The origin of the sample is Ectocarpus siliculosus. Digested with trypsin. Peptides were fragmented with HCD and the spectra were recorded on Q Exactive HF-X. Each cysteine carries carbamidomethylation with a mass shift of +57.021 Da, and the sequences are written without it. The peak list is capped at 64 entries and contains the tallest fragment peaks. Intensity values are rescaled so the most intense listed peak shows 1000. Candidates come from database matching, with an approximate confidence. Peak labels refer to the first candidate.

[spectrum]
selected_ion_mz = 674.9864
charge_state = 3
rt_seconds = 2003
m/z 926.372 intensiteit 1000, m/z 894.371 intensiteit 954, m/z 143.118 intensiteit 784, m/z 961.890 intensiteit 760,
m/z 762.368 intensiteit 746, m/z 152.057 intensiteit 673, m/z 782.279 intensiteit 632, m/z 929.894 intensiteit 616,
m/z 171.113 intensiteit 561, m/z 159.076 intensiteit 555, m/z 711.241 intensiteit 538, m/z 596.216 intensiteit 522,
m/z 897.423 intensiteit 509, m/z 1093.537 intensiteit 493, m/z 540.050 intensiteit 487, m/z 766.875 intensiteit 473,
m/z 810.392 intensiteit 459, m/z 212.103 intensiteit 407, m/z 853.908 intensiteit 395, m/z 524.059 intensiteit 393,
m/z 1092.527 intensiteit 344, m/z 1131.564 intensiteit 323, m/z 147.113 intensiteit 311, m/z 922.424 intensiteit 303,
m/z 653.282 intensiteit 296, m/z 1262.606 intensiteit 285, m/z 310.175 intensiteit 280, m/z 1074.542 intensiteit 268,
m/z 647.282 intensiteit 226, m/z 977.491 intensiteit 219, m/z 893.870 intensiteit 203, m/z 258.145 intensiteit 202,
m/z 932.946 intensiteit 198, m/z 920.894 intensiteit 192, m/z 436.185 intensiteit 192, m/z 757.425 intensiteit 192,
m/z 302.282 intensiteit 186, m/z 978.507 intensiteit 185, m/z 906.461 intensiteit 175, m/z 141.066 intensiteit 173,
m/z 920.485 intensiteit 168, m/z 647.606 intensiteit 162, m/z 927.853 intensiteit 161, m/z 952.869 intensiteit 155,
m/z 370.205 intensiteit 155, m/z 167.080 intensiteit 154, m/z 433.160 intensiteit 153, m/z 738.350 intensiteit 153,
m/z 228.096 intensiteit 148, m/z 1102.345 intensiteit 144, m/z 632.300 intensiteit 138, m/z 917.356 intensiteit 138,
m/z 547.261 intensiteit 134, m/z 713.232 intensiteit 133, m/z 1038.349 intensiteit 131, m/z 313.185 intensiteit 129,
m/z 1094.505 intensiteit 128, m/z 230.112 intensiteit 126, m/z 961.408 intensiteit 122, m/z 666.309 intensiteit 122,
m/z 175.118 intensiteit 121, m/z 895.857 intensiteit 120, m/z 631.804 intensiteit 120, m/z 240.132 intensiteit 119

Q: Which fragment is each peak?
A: y1 (147.113); y2 (310.175); y6 (762.368); y8 (977.491); y9 (1074.542); y10 (1131.564); y11 (1262.606); y11++ (631.804); y14++ (738.350); y15++ (766.875); y16++ (810.392); y17++ (853.908); y18++ (897.423); y19++ (932.946); b2 (159.076); b3 (230.112); b2-H2O (141.066); b3-H2O (212.103); int(PSK) (313.185); y11++ M+1 (632.300)

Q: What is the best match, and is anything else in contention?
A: ASASSSGGGVMGPSKPPEEYK - 99%

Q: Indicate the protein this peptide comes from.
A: Uncharacterized protein (Esi_0076_0029, D8LSP4), residues 42 to 62.

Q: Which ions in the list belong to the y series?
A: y1, y2, y6, y8, y9, y10, y11, y14, y15, y16, y17, y18 and y19.

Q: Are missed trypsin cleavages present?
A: No missed sites.